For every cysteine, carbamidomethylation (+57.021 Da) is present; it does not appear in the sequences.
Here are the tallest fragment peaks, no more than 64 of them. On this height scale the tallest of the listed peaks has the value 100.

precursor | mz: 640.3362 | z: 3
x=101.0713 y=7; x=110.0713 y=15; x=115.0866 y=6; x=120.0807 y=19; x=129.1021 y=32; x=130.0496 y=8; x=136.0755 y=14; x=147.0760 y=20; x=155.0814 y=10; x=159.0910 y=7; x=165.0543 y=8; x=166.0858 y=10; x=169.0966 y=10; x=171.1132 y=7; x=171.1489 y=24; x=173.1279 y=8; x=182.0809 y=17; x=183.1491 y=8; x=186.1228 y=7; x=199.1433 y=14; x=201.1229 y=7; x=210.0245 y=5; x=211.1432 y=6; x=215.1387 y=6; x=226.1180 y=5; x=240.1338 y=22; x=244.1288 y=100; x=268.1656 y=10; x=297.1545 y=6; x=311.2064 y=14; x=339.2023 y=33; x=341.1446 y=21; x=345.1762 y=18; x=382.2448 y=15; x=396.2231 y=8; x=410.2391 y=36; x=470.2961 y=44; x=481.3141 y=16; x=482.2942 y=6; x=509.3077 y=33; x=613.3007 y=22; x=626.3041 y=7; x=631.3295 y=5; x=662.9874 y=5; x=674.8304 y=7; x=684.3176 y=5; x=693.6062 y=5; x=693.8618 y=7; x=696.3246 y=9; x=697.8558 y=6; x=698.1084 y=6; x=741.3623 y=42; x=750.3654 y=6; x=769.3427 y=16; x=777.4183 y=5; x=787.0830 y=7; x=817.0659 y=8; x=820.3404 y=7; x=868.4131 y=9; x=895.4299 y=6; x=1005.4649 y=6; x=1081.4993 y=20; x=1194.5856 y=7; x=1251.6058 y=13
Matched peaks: imm. Q at 101.0713 | b2-NH3^2+ at 120.0807 | y1-NH3 at 130.0496 | y1 at 147.0760 | y2-H2O at 226.1180 | y2 at 244.1288 | int(LGP) at 268.1656 | int(DQP) at 341.1446 | y3 at 345.1762 | b6 at 613.3007 | b13^2+ at 626.3041 | b14^2+ at 674.8304 | b7 at 741.3623 | b9 at 895.4299 | b11 at 1081.4993 | b12 at 1194.5856 | b13 at 1251.6058
Suggested sequence: RVNAGDQPGADLGPLITPQ [0.99]
Calculated mass: 1917.9908 Da
Mass error: -2.1 ppm
Intensity explained: 37%
Backbone bonds with an ion: 10 of 18
Cleavage: one end was not made by the enzyme
Residues whose order the peaks leave open: R1-D6, P8-G9, A10-D11

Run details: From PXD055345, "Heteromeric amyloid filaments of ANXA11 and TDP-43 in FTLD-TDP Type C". Organism(s): Homo sapiens. The sample: material: prefrontal cortex, sarkosyl-insoluble filament extract; clinical group: FTLD-TDP type C; extract: sarkosyl-insoluble, chymotrypsin digest; fraction: 4. Proteolysis was carried out with chymotrypsin. Mass spectrometer: Q Exactive Plus. Fragmentation method: HCD.